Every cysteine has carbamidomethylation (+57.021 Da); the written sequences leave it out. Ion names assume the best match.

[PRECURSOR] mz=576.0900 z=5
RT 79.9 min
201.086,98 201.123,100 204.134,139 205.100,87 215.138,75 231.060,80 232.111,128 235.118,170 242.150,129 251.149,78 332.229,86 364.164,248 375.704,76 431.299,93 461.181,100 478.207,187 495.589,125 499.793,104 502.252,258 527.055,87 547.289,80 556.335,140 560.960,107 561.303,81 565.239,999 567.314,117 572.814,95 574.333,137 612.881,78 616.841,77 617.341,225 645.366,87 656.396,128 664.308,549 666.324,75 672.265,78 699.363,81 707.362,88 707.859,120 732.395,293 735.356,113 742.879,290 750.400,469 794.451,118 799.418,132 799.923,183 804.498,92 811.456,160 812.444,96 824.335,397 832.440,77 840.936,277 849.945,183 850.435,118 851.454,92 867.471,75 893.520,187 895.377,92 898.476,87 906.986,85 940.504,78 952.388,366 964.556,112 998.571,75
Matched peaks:
y2 +GK	204.13
y3 +C	364.16
y4 +N	478.21
y5 +S	565.24
y6 +V	664.31
y7 +C	824.34
y8 +A	895.38
y9 +G	952.39
y23^5	502.25
b6	750.40
b6^2	375.70
b12^2	707.36
b13^2 +A	742.88
b13^3	495.59
b14^2 +L	799.42
b15^2 +T	849.95
y4-NH3	461.18
b6-H2O	732.40
b15-H2O^2	840.94
int. LT	215.14
int. PH	235.12
int. LGA	242.15
b12^2 M+1	707.86
b14^2 M+1	799.92
Likeliest peptide: RVNHKDPHVAMQALTLLGACVSNCGK
Confidence in the match: strong
Modifications: only the fixed ones
Precursor error: -8.0 ppm
Share of listed intensity explained: 59%
Protein: Signal transducing adapter molecule 1 (STAM, Q92783)
Position in protein: 53-78

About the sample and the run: The sample derives from Homo sapiens. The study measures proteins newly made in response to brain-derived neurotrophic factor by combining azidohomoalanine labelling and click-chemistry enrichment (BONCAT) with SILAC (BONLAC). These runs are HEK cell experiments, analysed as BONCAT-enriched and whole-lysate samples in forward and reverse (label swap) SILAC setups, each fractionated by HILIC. Sample conditions: material: cultured cells; fraction: HILIC fraction 14. Enzyme: trypsin. Fragmentation technique: HCD.